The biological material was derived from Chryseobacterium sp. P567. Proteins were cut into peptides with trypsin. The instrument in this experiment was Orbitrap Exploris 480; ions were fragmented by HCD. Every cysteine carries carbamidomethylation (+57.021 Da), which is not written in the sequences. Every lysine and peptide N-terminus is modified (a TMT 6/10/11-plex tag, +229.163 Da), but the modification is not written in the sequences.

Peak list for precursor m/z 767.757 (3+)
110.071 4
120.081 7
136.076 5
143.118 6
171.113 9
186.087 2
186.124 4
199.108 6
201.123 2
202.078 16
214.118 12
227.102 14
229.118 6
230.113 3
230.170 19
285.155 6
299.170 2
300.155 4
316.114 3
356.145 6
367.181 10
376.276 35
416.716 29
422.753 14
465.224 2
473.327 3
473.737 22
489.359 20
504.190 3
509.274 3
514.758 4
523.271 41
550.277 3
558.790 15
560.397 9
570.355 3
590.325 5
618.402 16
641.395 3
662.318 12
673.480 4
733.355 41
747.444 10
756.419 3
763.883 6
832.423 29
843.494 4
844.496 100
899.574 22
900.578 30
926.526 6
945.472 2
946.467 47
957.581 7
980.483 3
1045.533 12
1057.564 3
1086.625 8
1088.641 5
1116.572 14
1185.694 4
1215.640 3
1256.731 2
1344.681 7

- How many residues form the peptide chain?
  Peptide length = 17 residues.

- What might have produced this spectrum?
    DTSEAVNVAVEIPEELK (almost certain)

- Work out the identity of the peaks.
  844.496 [y5+], 946.467 [b7+], 733.355 [b5+], 376.276 [y1+], 832.423 [b6+], 489.359 [y2+], 230.170 [tag ion], 618.402 [y3+], 1116.572 [b9+], 422.753 [y5++], 227.102 [int PE], 1045.533 [b8+], 214.118 [int VN], 662.318 [b4+], 747.444 [y4+], 171.113 [int AV], 1086.625 [y7+], 1344.681 [b11+], 957.581 [y6+], 199.108 [int PE-CO], 285.155 [int AVN], 229.118 [int VE], 356.145 [int PEE], 143.118 [int AV-CO], 300.155 [int EAV], 1185.694 [y8+], 186.124 [int VN-CO], 1215.640 [b10+], 201.123 [int VE-CO], 1256.731 [y9+]

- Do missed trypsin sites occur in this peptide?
  None were missed.

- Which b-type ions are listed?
  b4, b5, b6, b7, b8, b9, b10 and b11.